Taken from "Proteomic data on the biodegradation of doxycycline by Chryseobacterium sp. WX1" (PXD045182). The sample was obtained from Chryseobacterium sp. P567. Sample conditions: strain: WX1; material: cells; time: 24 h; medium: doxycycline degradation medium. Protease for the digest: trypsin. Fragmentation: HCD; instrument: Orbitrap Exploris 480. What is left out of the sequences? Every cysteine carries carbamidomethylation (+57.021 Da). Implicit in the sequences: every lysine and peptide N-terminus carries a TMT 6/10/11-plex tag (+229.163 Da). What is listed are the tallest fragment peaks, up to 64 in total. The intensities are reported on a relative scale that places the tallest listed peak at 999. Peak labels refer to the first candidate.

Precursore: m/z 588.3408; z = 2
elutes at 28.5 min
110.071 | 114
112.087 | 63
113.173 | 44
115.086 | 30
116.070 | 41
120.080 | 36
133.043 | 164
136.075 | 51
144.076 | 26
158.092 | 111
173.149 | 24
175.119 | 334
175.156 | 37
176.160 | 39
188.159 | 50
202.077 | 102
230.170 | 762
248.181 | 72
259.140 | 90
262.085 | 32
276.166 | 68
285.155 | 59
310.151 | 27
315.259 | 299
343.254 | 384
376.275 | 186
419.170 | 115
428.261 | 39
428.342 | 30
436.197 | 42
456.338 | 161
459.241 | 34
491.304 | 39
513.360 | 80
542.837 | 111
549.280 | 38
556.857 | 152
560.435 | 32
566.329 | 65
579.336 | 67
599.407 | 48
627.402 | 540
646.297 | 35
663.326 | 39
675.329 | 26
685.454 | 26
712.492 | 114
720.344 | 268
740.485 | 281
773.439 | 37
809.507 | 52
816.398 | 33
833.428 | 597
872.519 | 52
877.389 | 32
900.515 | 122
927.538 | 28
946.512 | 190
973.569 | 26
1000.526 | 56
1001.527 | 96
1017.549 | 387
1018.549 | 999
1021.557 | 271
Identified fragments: 175.119 y1, 276.166 y2, 436.197 y3, 549.280 y4, 663.326 y5, 720.344 y6, 833.428 y7, 343.254 b1, 456.338 b2, 513.360 b3, 627.402 b4, 740.485 b5, 900.515 b6, 158.092 y1-NH3, 259.140 y2-NH3, 419.170 y3-NH3, 646.297 y5-NH3, 816.398 y7-NH3, 315.259 a1, 428.342 a2, 599.407 a4, 712.492 a5, 872.519 a6, 579.336 parent-H2O(2+), 262.085 int(CT), 285.155 int(LGN), 112.087 imm R-NH3, 133.043 imm C(cam), 230.170 cleaved tag
Possible peptides:
  ILGNICTR | 99%
Modified residues: only the fixed ones
Error: -2.1 ppm
Cleavages seen: 7 of 7
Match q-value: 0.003
Order not shown by the fragments: none